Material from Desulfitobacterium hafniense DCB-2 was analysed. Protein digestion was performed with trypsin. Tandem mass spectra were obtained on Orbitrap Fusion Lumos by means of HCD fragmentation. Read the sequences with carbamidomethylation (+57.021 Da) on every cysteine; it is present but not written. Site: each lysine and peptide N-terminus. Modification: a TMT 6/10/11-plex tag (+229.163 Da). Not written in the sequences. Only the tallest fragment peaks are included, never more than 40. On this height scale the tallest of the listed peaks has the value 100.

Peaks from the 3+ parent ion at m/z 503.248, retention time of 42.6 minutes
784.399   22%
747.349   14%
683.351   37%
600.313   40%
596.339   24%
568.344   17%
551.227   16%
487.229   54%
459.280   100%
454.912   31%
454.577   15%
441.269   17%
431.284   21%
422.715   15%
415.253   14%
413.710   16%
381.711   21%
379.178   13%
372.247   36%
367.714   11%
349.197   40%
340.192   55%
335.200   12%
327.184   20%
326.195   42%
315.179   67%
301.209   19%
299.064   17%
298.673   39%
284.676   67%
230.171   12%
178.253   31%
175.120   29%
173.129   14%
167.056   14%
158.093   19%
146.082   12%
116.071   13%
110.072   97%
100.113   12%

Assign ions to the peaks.
110.072	imm H
158.093	y1-NH3
175.120	y1
230.171	whole tag
298.673	b4++
301.209	b1
315.179	y3-CH4SO
340.192	b5-H2O++
349.197	b5++
372.247	b2
379.178	y3
413.710	b6-H2O++
422.715	b6++
431.284	a3
441.269	b3-H2O
459.280	b3
487.229	y5-CH4SO
551.227	y5
568.344	a4
596.339	b4
600.313	y6-CH4SO
747.349	y7-CH4SO

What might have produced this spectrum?
AASHTM(+15.99)IGDM(+15.99)GR
How sure: 99%
Lower-ranked matches: none

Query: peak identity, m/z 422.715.
m/z 422.715 is assigned as b6++, that is, the first 6 residues (AASHTM), charge 2+.